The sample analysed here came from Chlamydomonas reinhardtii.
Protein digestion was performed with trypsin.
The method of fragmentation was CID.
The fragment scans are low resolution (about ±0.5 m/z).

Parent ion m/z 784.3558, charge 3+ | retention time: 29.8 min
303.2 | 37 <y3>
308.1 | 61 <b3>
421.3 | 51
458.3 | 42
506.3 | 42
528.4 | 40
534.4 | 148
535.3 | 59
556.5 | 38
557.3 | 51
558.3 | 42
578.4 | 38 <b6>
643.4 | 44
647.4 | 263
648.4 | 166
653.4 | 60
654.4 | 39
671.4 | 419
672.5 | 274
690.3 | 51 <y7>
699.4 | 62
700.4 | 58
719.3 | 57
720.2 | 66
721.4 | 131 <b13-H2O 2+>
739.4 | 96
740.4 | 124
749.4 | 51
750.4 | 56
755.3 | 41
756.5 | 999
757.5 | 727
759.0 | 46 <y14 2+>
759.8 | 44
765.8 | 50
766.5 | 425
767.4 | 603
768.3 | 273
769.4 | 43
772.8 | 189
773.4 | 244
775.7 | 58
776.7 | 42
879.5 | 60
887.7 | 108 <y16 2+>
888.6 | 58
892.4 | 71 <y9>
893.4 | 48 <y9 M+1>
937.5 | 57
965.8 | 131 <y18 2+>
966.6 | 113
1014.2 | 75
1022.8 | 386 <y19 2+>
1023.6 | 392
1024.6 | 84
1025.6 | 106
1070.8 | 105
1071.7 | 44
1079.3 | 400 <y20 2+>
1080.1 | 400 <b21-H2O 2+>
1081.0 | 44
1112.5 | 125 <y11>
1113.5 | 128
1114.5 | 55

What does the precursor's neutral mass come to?
By the relation M = (m/z − 1.00728) × 3, M is 2350.046 Da.

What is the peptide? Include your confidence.
* GHINGVQEC[Carbamidomethyl]MIGYSDSGKDAGR - 99%

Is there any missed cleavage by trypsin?
1 (after K18).

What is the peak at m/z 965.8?
Ion y18 2+ is the peak at m/z 965.8: the last 18 residues (GVQECMIGYSDSGKDAGR), charge 2+.

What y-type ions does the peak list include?
y3, y7, y9, y11, y14, y16, y18, y19 and y20.